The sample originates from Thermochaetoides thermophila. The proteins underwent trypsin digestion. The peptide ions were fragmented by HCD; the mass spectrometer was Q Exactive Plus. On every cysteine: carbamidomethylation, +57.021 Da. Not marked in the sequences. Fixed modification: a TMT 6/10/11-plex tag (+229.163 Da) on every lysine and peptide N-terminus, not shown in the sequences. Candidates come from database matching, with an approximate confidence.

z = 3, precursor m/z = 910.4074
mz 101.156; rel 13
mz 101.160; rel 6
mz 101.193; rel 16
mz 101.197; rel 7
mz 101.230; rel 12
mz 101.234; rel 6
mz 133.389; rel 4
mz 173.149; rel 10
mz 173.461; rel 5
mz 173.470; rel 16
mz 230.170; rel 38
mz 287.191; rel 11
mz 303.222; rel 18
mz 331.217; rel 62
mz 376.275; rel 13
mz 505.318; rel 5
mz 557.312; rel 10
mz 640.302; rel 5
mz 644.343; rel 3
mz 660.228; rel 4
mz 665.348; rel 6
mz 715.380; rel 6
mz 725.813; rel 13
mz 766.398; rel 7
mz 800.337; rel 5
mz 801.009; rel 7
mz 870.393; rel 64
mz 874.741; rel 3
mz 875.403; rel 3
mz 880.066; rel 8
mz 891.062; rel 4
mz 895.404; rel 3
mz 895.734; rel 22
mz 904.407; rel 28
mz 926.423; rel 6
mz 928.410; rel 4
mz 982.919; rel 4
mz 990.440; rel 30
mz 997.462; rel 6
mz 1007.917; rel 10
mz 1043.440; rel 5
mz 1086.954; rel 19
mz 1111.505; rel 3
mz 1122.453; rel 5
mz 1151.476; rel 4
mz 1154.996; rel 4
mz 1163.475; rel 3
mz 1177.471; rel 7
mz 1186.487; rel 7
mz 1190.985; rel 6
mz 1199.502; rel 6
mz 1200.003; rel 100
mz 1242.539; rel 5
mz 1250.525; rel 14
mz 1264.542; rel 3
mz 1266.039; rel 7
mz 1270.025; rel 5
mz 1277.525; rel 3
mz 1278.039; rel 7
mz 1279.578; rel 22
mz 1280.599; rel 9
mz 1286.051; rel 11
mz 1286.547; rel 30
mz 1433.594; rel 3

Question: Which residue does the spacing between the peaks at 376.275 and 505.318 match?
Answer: Observed 129.043, residue mass 129.043, matched to glutamate (E).

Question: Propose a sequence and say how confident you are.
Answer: TPESACDCGSRPANACTCEK (0.99)

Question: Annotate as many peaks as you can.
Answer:
230.170,tag ion
303.222,a1+
331.217,b1+
376.275,y1+
505.318,y2+
557.312,b3+
640.302,y9++
644.343,b4+
660.228,internal-PESACD
665.348,y3+
715.380,b5+
725.813,b11++
766.398,y4+
800.337,y19+++
870.393,y13++
875.403,b6+
904.407,parent-H2O+++
926.423,y5+
990.440,b7+
997.462,y6+
1007.917,y15++
1043.440,y16++
1086.954,y17++
1111.505,y7+
1151.476,y18++
1177.471,b19++
1200.003,y19++
1433.594,b11-NH3+